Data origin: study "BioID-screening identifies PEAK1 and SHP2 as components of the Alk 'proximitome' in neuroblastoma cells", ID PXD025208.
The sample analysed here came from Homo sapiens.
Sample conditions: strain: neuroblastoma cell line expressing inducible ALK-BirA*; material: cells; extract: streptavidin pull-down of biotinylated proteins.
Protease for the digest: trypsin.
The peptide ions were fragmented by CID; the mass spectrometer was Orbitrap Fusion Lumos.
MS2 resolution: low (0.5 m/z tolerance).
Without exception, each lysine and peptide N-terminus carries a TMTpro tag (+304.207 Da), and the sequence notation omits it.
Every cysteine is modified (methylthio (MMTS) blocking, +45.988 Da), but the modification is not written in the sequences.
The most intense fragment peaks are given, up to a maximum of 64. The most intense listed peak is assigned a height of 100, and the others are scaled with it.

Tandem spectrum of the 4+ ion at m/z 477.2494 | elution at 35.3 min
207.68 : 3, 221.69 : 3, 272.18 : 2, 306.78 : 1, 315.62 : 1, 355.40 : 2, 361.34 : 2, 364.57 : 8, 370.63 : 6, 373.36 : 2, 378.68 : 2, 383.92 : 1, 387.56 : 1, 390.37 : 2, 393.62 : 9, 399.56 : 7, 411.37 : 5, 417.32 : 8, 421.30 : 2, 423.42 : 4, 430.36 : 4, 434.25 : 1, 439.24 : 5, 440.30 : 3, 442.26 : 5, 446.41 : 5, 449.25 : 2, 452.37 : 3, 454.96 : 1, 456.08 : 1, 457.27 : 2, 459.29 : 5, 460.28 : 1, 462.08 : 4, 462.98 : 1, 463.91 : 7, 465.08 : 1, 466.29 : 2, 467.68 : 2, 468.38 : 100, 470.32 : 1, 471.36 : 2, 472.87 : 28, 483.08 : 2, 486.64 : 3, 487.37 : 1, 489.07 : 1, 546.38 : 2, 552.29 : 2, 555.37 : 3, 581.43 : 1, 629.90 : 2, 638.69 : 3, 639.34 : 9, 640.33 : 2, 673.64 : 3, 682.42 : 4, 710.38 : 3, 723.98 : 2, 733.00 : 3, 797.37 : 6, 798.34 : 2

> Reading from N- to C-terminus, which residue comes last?
Arginine (R)

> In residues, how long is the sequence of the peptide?
Number of residues: 14.

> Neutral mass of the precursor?
The neutral mass is 1904.968 Da, from (m/z − 1.00728) × 4.

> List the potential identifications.
HTSDNIHSASLYTR
Certainty: very strong, 99%

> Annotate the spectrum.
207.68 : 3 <unknown>, 221.69 : 3 <unknown>, 272.18 : 2 <unknown>, 306.78 : 1 <unknown>, 315.62 : 1 <unknown>, 355.40 : 2 <unknown>, 361.34 : 2 <unknown>, 364.57 : 8 <unknown>, 370.63 : 6 <unknown>, 373.36 : 2 <unknown>, 378.68 : 2 <unknown>, 383.92 : 1 <unknown>, 387.56 : 1 <unknown>, 390.37 : 2 <unknown>, 393.62 : 9 <b8-H2O³⁺>, 399.56 : 7 <unknown>, 411.37 : 5 <unknown>, 417.32 : 8 <b9-H2O³⁺>, 421.30 : 2 <unknown>, 423.42 : 4 <unknown>, 430.36 : 4 <unknown>, 434.25 : 1 <unknown>, 439.24 : 5 <y3>, 440.30 : 3 <unknown>, 442.26 : 5 <b1>, 446.41 : 5 <unknown>, 449.25 : 2 <unknown>, 452.37 : 3 <unknown>, 454.96 : 1 <unknown>, 456.08 : 1 <unknown>, 457.27 : 2 <unknown>, 459.29 : 5 <unknown>, 460.28 : 1 <unknown>, 462.08 : 4 <unknown>, 462.98 : 1 <unknown>, 463.91 : 7 <unknown>, 465.08 : 1 <unknown>, 466.29 : 2 <unknown>, 467.68 : 2 <unknown>, 468.38 : 100 <unknown>, 470.32 : 1 <unknown>, 471.36 : 2 <unknown>, 472.87 : 28 <precursor-H2O⁴⁺>, 483.08 : 2 <unknown>, 486.64 : 3 <unknown>, 487.37 : 1 <unknown>, 489.07 : 1 <unknown>, 546.38 : 2 <unknown>, 552.29 : 2 <y4>, 555.37 : 3 <b7²⁺>, 581.43 : 1 <unknown>, 629.90 : 2 <unknown>, 638.69 : 3 <unknown>, 639.34 : 9 <y5>, 640.33 : 2 <y5 13C>, 673.64 : 3 <unknown>, 682.42 : 4 <y12²⁺>, 710.38 : 3 <y6>, 723.98 : 2 <unknown>, 733.00 : 3 <y13²⁺>, 797.37 : 6 <y7>, 798.34 : 2 <y7 13C>

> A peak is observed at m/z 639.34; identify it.
The ion y5 accounts for m/z 639.34: the last 5 residues (SLYTR), charge 1+.

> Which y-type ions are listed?
y3, y4, y5, y6, y7, y12 and y13.